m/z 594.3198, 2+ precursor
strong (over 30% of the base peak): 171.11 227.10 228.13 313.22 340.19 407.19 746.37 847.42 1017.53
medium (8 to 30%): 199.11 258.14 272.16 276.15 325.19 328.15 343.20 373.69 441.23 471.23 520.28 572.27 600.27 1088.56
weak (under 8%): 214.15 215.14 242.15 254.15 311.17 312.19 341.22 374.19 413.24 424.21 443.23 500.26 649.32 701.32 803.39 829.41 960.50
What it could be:
- VAGITPEIMEK | 0.99
Molecular formula: C52H90N12O17S
Explained intensity: 92%
Backbone bonds with an ion: 9 of 10
From protein: Polyribonucleotide nucleotidyltransferase (pnp, Q5LN23)
Organism: Ruegeria pomeroyi
Stretches of unproven order: E10-K11
Fragment matches:
b2 171.11
internal TP 199.11
internal IT 215.14
internal PE 227.10
b3 228.13
internal AGI 242.15
internal GIT-H2O 254.15
y2-H2O 258.14
internal GIT 272.16
y2 276.15
internal ITP 312.19
a4 313.22
internal TPE 328.15
internal PEI 340.19
b4 341.22
internal AGIT 343.20
y6^2 373.69
y3 407.19
internal ITPE 441.23
internal PEIM 471.23
y9-H2O^2 500.26
y4 520.28
internal PEIME 600.27
y5 649.32
y6 746.37
y7-H2O 829.41
y7 847.42
y8 960.50
y9 1017.53
y10 1088.56

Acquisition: Species listed for the study: Alteromonas macleodii and Ruegeria pomeroyi DSS-3. The sample: strain: DSS-3; material: cells; medium: acetate. Digestion protease: trypsin. Instrument used: Orbitrap Fusion.